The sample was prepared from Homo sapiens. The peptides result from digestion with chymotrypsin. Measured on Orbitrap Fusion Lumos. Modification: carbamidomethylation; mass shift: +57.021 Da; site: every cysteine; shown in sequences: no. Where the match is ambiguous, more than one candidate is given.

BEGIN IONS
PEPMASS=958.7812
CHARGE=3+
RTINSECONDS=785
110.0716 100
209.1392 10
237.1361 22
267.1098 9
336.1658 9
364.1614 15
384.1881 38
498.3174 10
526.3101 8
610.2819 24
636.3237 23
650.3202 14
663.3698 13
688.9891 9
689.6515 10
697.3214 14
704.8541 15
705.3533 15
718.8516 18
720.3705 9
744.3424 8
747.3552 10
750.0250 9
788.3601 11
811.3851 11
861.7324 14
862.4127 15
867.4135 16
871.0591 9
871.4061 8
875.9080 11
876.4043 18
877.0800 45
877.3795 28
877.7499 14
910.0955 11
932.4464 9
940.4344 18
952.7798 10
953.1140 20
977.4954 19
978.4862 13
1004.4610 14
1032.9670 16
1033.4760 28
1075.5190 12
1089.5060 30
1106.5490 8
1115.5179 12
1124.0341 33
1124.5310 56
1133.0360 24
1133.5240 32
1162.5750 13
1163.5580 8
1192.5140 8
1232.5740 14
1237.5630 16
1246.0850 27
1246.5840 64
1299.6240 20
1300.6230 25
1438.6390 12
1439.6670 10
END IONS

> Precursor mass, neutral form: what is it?
The calculation (m/z − 1.00728) × 3 returns 2873.322 Da.

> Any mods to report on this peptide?
No modifications to list.

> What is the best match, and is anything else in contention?
- RQQLHGQEQGHHGQEEQGLSPEHVE: very strong

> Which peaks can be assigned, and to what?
{"110.0716": "imm(H)", "209.1392": "HV-CO internal", "237.1361": "HV internal", "267.1098": "EH internal", "364.1614": "PEH internal", "384.1881": "y3", "498.3174": "a4", "526.3101": "b4", "610.2819": "y5", "650.3202": "b11++", "663.3698": "b5", "697.3214": "y6", "718.8516": "b12++", "747.3552": "b13++", "788.3601": "y14++", "811.3851": "b14++", "867.4135": "y8", "875.9080": "b15++", "876.4043": "y16-H2O++", "940.4344": "b16++", "952.7798": "precursor-H2O+++", "953.1140": "precursor-NH3+++", "977.4954": "b8", "1004.4610": "b17++", "1032.9670": "b18++", "1033.4760": "b18++ 13C", "1089.5060": "b19++", "1124.0341": "b20-H2O++", "1124.5310": "y10", "1133.0360": "b20++", "1162.5750": "b10", "1237.5630": "b22-NH3++", "1246.0850": "b22++", "1246.5840": "b22++ 13C", "1299.6240": "b11", "1300.6230": "b11 13C", "1438.6390": "y13"}

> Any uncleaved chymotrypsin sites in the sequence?
2: after L4 and L19.

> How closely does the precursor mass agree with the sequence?
The calculated m/z equals 958.7803; accordingly, the error equals +1.0 ppm.

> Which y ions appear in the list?
y3, y5, y6, y8, y10, y13 and y14.

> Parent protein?
Protamine-2 (PRM2, P04554), residues 18 to 42.